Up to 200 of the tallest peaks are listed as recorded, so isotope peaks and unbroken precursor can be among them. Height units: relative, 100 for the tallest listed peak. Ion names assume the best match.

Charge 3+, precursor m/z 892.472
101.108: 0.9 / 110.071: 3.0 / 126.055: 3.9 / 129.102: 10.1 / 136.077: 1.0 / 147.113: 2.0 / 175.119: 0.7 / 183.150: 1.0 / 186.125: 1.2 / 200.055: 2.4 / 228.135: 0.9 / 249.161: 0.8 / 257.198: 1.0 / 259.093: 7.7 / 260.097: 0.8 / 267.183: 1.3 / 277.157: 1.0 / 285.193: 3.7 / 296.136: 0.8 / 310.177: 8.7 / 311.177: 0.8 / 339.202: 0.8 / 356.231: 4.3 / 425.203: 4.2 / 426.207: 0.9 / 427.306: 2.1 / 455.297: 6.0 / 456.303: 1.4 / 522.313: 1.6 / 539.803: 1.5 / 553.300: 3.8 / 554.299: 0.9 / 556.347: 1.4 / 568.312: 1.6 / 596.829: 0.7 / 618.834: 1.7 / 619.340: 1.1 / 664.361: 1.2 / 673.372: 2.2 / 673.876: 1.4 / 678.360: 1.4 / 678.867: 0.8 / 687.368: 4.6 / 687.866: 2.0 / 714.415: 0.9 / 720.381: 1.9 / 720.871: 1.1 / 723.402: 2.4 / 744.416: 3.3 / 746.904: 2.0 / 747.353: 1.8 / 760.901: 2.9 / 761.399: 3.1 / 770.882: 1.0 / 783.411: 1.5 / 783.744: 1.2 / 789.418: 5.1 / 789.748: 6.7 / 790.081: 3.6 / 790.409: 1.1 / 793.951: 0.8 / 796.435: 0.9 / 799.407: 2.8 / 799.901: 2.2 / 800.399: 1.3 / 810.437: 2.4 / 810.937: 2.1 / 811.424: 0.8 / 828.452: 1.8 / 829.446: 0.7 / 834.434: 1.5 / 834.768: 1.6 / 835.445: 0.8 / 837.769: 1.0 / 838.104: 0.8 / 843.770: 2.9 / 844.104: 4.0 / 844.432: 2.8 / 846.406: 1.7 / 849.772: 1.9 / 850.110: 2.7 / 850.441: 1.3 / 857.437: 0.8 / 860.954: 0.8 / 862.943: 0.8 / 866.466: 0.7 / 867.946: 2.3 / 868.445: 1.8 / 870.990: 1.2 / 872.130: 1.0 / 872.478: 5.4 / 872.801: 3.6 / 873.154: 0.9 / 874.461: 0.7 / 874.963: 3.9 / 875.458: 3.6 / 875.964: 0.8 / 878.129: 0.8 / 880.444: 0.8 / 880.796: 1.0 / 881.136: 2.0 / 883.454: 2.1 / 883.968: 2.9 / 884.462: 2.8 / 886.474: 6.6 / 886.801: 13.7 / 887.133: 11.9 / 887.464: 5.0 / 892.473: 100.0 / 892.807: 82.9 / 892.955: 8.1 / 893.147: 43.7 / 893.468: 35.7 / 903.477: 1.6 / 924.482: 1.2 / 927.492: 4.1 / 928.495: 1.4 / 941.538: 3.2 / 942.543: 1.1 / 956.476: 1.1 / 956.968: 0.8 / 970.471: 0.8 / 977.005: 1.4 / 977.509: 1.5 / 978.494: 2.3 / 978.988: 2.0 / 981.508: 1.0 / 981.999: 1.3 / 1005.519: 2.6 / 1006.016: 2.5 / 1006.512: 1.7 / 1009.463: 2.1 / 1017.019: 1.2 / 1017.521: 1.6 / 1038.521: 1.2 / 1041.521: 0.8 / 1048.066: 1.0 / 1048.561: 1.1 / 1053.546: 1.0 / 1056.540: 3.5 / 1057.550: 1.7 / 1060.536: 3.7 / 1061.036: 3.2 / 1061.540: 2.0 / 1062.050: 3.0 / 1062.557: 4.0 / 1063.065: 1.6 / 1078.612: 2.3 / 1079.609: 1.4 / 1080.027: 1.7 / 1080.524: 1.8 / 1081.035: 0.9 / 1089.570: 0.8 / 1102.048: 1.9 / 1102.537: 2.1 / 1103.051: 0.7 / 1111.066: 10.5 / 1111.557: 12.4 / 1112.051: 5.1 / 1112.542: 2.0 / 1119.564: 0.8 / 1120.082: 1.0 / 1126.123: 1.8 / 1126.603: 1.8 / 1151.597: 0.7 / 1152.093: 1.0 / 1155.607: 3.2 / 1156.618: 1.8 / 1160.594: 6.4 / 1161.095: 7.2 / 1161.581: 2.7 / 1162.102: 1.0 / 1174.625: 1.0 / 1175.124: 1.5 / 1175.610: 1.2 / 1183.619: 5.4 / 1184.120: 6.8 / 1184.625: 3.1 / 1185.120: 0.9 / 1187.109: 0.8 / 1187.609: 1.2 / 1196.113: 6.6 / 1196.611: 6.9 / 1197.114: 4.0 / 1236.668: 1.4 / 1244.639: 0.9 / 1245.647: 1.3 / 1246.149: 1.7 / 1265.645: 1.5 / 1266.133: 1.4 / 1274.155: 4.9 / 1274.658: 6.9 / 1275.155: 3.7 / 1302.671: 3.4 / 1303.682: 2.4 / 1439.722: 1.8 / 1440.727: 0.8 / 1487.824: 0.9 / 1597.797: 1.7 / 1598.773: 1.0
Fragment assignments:
a1 101.11
Imm-H 110.07
y1-H2O 129.10
Imm-Y 136.08
y1 147.11
b2 186.13
internal NI 228.14
a3 257.20
b3-H2O 267.18
y4++ 277.16
b3 285.19
internal HGT 296.14
y2 310.18
y2 M+1 311.18
b4-NH3 339.20
b4 356.23
y3 425.20
y3 M+1 426.21
a5 427.31
b5 455.30
b5 M+1 456.30
b11++ 539.80
y4 553.30
y4 M+1 554.30
b6 556.35
b12++ 568.31
b13++ 618.83
b13++ M+1 619.34
b14-H2O++ 678.36
b14-H2O++ M+1 678.87
b14++ 687.37
b14++ M+1 687.87
b8 714.42
y12++ 720.38
y6 723.40
b15++ 760.90
b15++ M+1 761.40
y13++ 770.88
y14++ 799.41
b16++ 810.44
b16++ M+1 810.94
b9-NH3 811.42
b9 828.45
y24+++ 849.77
y24+++ M+1 850.11
y24+++ M+2 850.44
y15++ 867.95
y15++ M+1 868.45
b17++ 874.96
b17++ M+1 875.46
b17++ M+2 875.96
precursor-H2O+++ 886.47
precursor-NH3+++ 886.80
precursor-NH3+++ M+1 887.13
precursor-NH3+++ M+2 887.46
precursor+++ 892.47
precursor+++ M+1 892.81
precursor+++ M+2 893.15
b18++ 903.48
y16++ 924.48
y8 927.49
y8 M+1 928.50
b10 941.54
b10 M+1 942.54
b19++ 977.01
b19++ M+1 977.51
y17++ 981.51
b20++ 1005.52
b20++ M+1 1006.02
b20++ M+2 1006.51
y18++ 1017.02
y18++ M+1 1017.52
y9-H2O 1038.52
b21-NH3++ 1053.55
y9 1056.54
y9 M+1 1057.55
y19++ 1060.54
y19++ M+1 1061.04
y19++ M+2 1061.54
y19++ M+3 1062.05
b11 1078.61
b11 M+1 1079.61
y20-H2O++ 1102.05
y20++ 1111.07
b22++ 1126.12
y21-H2O++ 1151.60
y21-H2O++ M+1 1152.09
y10 1155.61
y10 M+1 1156.62
y21++ 1160.59
y21++ M+1 1161.10
b23-H2O++ 1174.63
b23-H2O++ M+1 1175.12
b23++ 1183.62
b23++ M+1 1184.12
b23++ M+2 1184.63
b23++ M+3 1185.12
y22-H2O++ 1187.11
y22-H2O++ M+1 1187.61
y22++ 1196.11
y22++ M+1 1196.61
y22++ M+2 1197.11
b13 1236.67
y23++ 1245.65
y23++ M+1 1246.15
y24-NH3++ 1265.65
y24++ 1274.16
y24++ M+1 1274.66
y24++ M+2 1275.16
y11 1302.67
y11 M+1 1303.68
y12 1439.72
y12 M+1 1440.73
y14 1597.80
Match: KGVAVTSANIHGTHFVEGFGIKDYK
How sure: 0.99
Mods: none
Formula: C122H187N33O35
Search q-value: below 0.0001
Source protein: Type-2 serine--tRNA ligase (serS, O30520)
Location: 438-462
Order not fixed by the main ion series: none

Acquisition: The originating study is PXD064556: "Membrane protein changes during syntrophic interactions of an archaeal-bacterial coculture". Organisms in this study: Nitratidesulfovibrio vulgaris str. Hildenborough and Methanococcus maripaludis S2. The sample: treatment: monoculture; material: whole cells; medium: CCMA medium, anaerobic, 37 °C; time: stationary phase. Peptides were generated by digestion with trypsin. Instrument: Orbitrap Exploris 480 (fragmentation by HCD).